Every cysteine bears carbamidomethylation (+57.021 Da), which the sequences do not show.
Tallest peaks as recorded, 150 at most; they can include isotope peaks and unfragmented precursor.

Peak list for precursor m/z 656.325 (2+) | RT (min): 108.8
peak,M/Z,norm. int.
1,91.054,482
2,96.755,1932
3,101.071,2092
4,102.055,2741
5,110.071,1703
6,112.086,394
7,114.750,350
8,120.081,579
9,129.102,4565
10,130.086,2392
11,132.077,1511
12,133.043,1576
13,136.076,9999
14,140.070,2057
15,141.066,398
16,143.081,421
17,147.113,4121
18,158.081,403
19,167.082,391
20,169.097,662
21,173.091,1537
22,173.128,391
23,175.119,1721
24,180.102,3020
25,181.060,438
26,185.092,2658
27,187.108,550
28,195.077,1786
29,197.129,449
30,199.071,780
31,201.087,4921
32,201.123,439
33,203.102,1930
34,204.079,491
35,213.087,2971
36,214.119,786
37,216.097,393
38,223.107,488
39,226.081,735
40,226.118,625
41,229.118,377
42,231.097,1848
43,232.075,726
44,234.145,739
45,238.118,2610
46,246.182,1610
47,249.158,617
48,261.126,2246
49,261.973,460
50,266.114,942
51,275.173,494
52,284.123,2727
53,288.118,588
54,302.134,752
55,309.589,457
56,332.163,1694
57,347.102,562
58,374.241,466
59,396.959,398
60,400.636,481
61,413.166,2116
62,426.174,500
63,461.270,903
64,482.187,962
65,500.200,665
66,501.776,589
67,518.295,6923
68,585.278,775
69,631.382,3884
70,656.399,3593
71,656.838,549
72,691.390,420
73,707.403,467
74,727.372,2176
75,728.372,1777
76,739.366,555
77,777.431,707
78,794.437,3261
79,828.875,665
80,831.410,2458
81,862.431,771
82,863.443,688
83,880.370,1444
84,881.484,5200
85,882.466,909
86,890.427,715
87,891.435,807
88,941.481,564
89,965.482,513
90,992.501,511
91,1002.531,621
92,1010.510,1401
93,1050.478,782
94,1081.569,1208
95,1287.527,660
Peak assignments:
101.071,imm. Q
102.055,a1
129.102,y1-H2O
130.086,y1-NH3
136.076,imm. Y
147.113,y1
173.091,internal TA
201.087,internal AE
203.102,a2
213.087,b2-H2O
216.097,internal SQ
231.097,b2
246.182,y2
284.123,b3-H2O
288.118,internal AES
302.134,b3
374.241,y3
413.166,b4-H2O
461.270,y4
500.200,b5-H2O
518.295,y5
631.382,y6
794.437,y7
881.484,y8
992.501,y9-H2O
1010.510,y9
1081.569,y10
Peptide candidates:
#1 ETAESYIGSQVK | high, 99%
Formula: C56H90N14O22
Intensity explained: 52%
Neutral mass: 1310.635 Da
Residues the ladder does not order: E1-T2

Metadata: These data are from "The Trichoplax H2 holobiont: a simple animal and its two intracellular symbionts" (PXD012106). In terms of species, the sample is from Trichoplax sp. H2. Experimental condition: material: whole animals. The peptides come from proteins digested with trypsin. Setup: Q Exactive, HCD.